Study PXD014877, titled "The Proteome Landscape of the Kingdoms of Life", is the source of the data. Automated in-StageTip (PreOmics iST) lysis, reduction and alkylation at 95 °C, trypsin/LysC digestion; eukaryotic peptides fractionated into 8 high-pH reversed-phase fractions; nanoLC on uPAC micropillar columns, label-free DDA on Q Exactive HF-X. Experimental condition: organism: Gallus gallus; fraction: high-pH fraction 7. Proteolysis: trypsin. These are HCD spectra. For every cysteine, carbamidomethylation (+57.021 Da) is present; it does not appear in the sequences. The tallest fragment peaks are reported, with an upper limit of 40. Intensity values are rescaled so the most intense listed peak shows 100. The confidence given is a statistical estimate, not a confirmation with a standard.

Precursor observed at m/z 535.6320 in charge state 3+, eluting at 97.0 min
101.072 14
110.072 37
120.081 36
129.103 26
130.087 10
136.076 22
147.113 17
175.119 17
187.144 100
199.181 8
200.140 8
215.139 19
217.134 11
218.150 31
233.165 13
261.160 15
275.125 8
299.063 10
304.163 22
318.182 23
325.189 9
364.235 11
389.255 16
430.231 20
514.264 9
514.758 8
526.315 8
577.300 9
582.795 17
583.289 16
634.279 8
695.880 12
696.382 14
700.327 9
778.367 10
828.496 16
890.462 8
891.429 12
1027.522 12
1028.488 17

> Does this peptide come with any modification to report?
No modifications to list.

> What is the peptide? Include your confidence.
  TIIIHHEAIFPDAK [high]

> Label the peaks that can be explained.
[(110.072, "immonium H"), (120.081, "immonium F"), (129.103, "y1-H2O"), (130.087, "y1-NH3"), (147.113, "y1"), (187.144, "a2"), (200.140, "y2-H2O"), (215.139, "b2"), (218.150, "y2"), (233.165, "IF-CO internal"), (261.160, "IF internal"), (275.125, "HH internal"), (364.235, "IIH internal"), (430.231, "y4"), (514.264, "y9++"), (577.300, "y5"), (582.795, "y10++"), (695.880, "y12++"), (696.382, "y12++ M+1"), (890.462, "y8"), (1027.522, "y9")]

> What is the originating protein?
SLIT-ROBO Rho GTPase-activating protein 1 (SRGAP1, A0A8V0YF03, Gallus gallus), residues 663 to 676.

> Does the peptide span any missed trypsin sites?
No.

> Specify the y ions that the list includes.
y1, y2, y4, y5, y8, y9, y10 and y12.